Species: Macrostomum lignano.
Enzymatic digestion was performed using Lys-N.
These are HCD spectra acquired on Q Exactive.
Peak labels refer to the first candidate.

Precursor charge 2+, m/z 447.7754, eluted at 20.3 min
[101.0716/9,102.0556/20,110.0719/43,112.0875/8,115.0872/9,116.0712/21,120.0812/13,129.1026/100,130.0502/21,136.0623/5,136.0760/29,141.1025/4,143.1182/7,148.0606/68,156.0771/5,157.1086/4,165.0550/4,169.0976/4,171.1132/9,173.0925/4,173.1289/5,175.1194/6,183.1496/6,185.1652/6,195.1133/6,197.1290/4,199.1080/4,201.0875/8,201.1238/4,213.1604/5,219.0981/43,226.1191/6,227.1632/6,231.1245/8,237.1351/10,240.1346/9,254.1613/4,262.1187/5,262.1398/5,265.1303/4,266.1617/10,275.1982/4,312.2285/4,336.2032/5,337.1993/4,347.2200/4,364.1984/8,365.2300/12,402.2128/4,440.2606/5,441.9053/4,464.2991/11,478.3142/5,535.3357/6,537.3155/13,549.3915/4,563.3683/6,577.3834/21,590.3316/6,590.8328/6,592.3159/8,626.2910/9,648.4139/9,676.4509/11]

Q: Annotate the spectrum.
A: 148.0606 y1 +E | 219.0981 y2 +A | 266.1617 b2 +KH | 365.2300 b3 +V | 464.2991 b4 +V | 577.3834 b5 +I | 676.4509 b6 +V | 130.0502 y1-H2O | 201.0875 y2-H2O | 347.2200 b3-H2O | 549.3915 a5 | 312.2285 internal VVI | 336.2032 internal HVV | 102.0556 immonium E | 110.0719 immonium H

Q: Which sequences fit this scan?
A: KHVVIVAE
Posterior probability: 99%